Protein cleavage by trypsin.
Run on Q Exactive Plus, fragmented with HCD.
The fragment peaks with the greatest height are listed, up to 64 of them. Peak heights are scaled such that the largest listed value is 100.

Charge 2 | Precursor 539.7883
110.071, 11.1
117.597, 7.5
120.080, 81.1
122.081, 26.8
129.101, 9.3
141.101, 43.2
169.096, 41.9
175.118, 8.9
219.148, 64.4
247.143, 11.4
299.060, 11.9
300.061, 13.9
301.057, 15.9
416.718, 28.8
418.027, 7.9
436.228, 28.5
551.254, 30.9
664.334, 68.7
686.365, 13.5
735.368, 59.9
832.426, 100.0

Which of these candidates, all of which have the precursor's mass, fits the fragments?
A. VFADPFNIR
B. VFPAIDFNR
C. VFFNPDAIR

B fits best. Series b and y, matched ions: 4 for A, 8 for B and 4 for C.

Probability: 99%
Annotated peaks: 120.080 imm. F | 141.101 internal-PA-28 | 169.096 internal-PA | 175.118 y1 | 219.148 a2 | 247.143 b2 | 416.718 y7(2+) | 436.228 y3 | 551.254 y4 | 664.334 y5 | 735.368 y6 | 832.426 y7